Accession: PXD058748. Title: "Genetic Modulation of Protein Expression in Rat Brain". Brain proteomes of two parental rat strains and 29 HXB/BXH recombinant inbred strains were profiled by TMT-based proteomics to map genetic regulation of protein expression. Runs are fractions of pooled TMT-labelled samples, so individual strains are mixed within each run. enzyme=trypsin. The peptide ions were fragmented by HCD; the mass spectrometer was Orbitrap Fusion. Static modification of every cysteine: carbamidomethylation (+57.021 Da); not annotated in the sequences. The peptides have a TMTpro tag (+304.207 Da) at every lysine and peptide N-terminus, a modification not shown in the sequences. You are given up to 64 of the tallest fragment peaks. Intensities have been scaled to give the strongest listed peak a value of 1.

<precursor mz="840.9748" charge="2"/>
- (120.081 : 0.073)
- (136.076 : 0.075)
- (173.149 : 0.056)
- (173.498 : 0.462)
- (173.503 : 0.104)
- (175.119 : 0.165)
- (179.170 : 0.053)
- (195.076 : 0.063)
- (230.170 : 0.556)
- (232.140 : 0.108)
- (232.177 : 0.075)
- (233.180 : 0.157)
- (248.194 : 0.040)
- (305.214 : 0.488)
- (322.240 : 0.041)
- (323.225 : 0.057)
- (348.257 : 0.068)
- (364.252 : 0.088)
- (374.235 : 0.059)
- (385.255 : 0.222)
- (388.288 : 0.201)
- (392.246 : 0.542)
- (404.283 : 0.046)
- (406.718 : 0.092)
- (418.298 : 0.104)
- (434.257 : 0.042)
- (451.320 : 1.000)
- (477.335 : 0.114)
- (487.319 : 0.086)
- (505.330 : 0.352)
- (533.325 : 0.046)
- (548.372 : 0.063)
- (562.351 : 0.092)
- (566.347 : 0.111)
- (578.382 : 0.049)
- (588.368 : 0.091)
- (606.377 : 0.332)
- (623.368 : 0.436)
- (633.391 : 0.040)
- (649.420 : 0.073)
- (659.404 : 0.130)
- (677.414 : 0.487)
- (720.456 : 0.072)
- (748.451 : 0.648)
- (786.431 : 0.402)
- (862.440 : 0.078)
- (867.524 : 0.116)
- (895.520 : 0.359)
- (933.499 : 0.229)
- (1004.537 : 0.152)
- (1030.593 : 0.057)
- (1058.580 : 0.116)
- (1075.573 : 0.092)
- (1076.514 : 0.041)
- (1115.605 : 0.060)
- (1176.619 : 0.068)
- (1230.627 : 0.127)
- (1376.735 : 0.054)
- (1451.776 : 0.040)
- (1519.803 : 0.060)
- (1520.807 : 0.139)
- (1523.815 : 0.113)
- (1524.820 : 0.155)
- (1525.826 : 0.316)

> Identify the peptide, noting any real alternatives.
* SLTAAFYGDK, firm

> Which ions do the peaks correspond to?
451.32 (y1) | 748.45 (b5) | 392.25 (b1) | 305.21 (tag ion) | 677.41 (b4) | 623.37 (y3) | 786.43 (y4) | 895.52 (b6) | 505.33 (b2) | 606.38 (b3) | 933.50 (y5) | 1004.54 (y6) | 659.40 (b4-H2O) | 1230.63 (b9) | 1058.58 (b7) | 867.52 (a6) | 477.34 (a2) | 566.35 (y2) | 1075.57 (y7) | 588.37 (b3-H2O) | 364.25 (a1) | 487.32 (b2-H2O) | 136.08 (immonium Y) | 120.08 (immonium F) | 649.42 (a4) | 720.46 (a5) | 1176.62 (y8) | 1115.61 (b8) | 1030.59 (a7) | 578.38 (a3)

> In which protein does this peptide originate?
Bridge-like lipid transfer protein family member 1 (Bltp1, F1LVK0), residues 1323 to 1332.

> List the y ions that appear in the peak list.
y1, y2, y3, y4, y5, y6, y7 and y8.

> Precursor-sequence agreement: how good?
The calculated m/z comes out at 840.9763, for an error of -1.7 ppm.